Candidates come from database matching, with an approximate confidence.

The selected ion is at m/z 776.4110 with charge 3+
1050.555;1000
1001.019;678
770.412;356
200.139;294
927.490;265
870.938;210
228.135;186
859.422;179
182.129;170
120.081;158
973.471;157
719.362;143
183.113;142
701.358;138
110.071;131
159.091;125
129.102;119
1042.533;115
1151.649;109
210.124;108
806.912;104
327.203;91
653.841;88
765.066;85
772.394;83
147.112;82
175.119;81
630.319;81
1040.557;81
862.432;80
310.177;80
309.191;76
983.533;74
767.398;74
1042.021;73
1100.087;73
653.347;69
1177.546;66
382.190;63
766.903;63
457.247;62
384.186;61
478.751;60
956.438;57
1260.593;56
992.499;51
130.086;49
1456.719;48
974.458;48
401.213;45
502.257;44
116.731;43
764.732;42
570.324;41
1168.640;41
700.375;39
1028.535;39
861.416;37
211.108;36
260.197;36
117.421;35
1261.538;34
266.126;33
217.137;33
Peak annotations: 175.12 [y1 +R], 401.21 [y3 +PE], 502.26 [y4 +T], 630.32 [y5 +Q], 701.36 [y6 +A], 772.39 [y7 +A], 859.42 [y8 +S], 973.47 [y9 +N], 1260.59 [y11 +TW], 1456.72 [y13 +PV], 806.91 [y14^2+ +R], 870.94 [y15^2+ +Q], 927.49 [y16^2+ +L], 1001.02 [y17^2+ +F], 1050.56 [y18^2+ +V], 1100.09 [y19^2+ +V], 228.14 [b2 +QV], 327.20 [b3 +V], 384.19 [y3-17], 956.44 [y9-17], 862.43 [y15-17^2+], 992.50 [y17-17^2+], 210.12 [b2-18], 211.11 [b2-17], 309.19 [b3-18], 310.18 [b3-17], 457.25 [b4-17], 570.32 [b5-17], 1151.65 [b10-17], 200.14 [a2], 770.41 [parent-18^3+], 120.08 [Imm-F], 159.09 [Imm-W]
Top hit: QVVFLQRPVTWNSAAQTPER (confidence 0.99)
PTMs: none; Molecular formula: C104H163N31O30; Share of listed intensity explained: 70%; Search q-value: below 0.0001; Protein: Raftlin-2 (Rftn2, Q8CHX7); Protein positions: 392-411; Organism: Mus musculus; Measured neutral mass: 2326.211 Da

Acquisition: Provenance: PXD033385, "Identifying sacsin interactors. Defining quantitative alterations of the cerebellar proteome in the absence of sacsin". Species in the dataset: Homo sapiens and Mus musculus. Sample details: strain: C57BL/6; material: cerebellum; genotype: Sacs knockout; extract: whole tissue lysate (8 M urea); method: Orbitrap Exploris 480. The digesting enzyme was trypsin. Fragmentation = HCD.